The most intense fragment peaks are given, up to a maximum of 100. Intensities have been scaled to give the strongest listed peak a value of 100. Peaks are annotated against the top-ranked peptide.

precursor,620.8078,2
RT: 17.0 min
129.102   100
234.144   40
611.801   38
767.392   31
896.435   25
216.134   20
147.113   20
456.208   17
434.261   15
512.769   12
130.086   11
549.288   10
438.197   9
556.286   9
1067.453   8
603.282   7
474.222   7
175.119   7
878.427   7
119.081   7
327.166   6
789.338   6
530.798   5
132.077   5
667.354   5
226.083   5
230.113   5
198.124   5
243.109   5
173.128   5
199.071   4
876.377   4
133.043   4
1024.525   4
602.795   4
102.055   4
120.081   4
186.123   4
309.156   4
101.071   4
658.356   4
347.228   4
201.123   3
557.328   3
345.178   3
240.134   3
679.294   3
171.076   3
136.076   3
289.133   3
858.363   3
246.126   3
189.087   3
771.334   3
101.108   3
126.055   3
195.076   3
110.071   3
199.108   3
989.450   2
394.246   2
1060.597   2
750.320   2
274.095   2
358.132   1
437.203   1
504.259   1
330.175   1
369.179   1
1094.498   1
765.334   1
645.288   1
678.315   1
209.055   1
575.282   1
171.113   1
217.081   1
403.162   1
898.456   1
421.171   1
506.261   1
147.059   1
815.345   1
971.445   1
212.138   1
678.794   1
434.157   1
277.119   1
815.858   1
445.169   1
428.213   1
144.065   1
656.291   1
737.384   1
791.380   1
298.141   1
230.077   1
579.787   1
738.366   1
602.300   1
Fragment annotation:
* 147.11 = y1
* 234.14 = y2
* 347.23 = y3
* 434.26 = y4
* 549.29 = y5
* 767.39 = y7
* 896.44 = y8
* 1024.53 = y9
* 512.77 = y9(2+)
* 556.29 = y10(2+)
* 217.08 = b2
* 345.18 = b3
* 474.22 = b4
* 1094.50 = b10
* 129.10 = y1-H2O
* 130.09 = y1-NH3
* 216.13 = y2-H2O
* 878.43 = y8-H2O
* 504.26 = y9-NH3(2+)
* 199.07 = b2-H2O
* 327.17 = b3-H2O
* 456.21 = b4-H2O
* 603.28 = b5-H2O
* 789.34 = b7-H2O
* 876.38 = b8-H2O
* 989.45 = b9-H2O
* 102.06 = a1
* 189.09 = a2
* 611.80 = precursor-H2O(2+)
* 173.13 = int SI-CO
* 201.12 = int SI
* 277.12 = int EF
* 421.17 = int FADS
* 101.11 = immonium K
* 120.08 = immonium F
Peptide matches:
1. ESKEFADSISK (prob. 99%)
Mods: none; Chemical formula: C53H85N13O21; Calculated monoisotopic mass: 1239.5983 Da; Precursor error: +2.2 ppm; Matched intensity: 72%; Backbone bonds with an ion: 9 of 10; Protein: A-kinase anchor protein 4 (AKAP4, Q5JQC9); Location: 321-331; Precursor neutral mass: 1239.601 Da

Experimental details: organism=Homo sapiens. The sample: material: ejaculated spermatozoa. Digestion enzyme: trypsin. Note that fragmentation was by HCD.